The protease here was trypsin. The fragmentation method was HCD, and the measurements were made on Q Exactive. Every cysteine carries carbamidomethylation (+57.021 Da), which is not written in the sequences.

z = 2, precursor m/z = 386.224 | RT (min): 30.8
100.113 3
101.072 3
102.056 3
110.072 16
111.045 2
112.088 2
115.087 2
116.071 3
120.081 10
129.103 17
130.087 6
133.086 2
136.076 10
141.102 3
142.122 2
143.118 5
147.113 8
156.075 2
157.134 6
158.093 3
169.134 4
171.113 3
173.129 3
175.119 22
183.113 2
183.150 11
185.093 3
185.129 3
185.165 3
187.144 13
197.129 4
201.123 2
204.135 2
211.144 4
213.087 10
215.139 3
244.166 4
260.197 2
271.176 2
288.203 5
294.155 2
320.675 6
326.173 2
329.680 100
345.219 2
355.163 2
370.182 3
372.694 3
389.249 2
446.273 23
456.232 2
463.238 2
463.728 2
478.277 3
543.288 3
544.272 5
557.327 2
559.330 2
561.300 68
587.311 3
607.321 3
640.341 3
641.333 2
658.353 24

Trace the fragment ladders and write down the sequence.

The 2+ precursor at m/z 386.224 corresponds to a neutral mass of 770.433 Da.

y ions, from the C-terminus, starting at water plus a proton (19.018):
y1 175.119: +156.101 = R
y2 288.203: +113.084 = L/I
y3 389.249: +101.046 = T
y4 446.273: +57.024 = G
y5 561.300: +115.027 = a gap consistent with D
y6 658.353: +97.053 = P
Delta mass, final y ion to intact peptide (MH+): 113.09 = L/I

b ladder, read from the N-terminal end, beginning with a proton (1.007):
b2 211.144: +210.137 = possibly L/I + P
b3 326.173: +115.029 = a gap consistent with D

Result: LP[gap 115.029]GTLR, incomplete where a mass is shown. L = Leu or Ile.

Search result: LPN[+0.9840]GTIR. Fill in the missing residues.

115.029: N[+0.9840], 115.027 by calculation
The whole peptide comes to 770.429 Da, against 770.433 measured.

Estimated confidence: confident, 99%
Fragment matches:
y1: 175.12
y2: 288.20
y3: 389.25
y4: 446.27
y5: 561.30
y6: 658.35
y6++: 329.68
b2: 211.14
b3: 326.17
y1-NH3: 158.09
y2-NH3: 271.18
y5-H2O: 543.29
y5-NH3: 544.27
y6-H2O: 640.34
y6-NH3: 641.33
y6-H2O++: 320.68
a2: 183.15
int(PN[+0.9840]-CO): 185.09
int(TI-CO): 187.14
int(TI-H2O): 197.13
int(PN[+0.9840]): 213.09
int(TI): 215.14
immonium R-NH3: 112.09